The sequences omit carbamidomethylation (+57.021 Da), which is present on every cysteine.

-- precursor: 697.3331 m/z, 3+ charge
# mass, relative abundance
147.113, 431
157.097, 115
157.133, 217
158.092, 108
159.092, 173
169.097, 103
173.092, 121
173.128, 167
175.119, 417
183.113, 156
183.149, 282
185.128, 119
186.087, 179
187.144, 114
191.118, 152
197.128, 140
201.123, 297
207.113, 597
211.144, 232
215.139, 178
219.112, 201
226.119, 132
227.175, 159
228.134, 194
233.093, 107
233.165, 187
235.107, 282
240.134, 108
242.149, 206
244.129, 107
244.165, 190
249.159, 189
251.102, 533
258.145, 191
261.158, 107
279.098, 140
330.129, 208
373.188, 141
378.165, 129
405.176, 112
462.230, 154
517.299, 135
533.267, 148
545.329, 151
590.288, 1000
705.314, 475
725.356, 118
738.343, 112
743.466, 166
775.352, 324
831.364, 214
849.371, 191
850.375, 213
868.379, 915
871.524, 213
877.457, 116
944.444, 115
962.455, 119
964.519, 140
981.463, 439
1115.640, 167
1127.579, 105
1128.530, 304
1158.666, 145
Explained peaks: 590.288 y6, 868.379 y8, 705.314 y7, 981.463 y9, 175.119 y1, 1128.530 y10, 831.364 b9-H2O, 850.375 y8-H2O, 219.112 b2, 849.371 b9, 462.230 y4, 191.118 a2, 533.267 y5, 373.188 b4-H2O, 226.119 internal ATA-H2O, 962.455 b10, 944.444 b10-H2O, 158.092 y1-NH3, 244.129 internal ATA
Candidate sequences: {"FATASADGQIFIYDGATGER": "99%"}
Modified residues: none | Chemical formula: C92H136N24O32 | Calculated monoisotopic mass: 2088.9752 Da | Mass error: +1.1 ppm | Matched intensity: 39% | Backbone bonds with an ion: 10 of 19 | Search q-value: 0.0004 | Protein's organism: Dicentrarchus labrax | Observed mass: 2088.977 Da | Residues whose order the peaks leave open: F1-A2, T3-Q9, T17-E19

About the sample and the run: The sample was obtained from Dicentrarchus labrax. Sample conditions: material: liver; time: 85 days of feeding. Protein cleavage by trypsin. Source instrument: Q Exactive.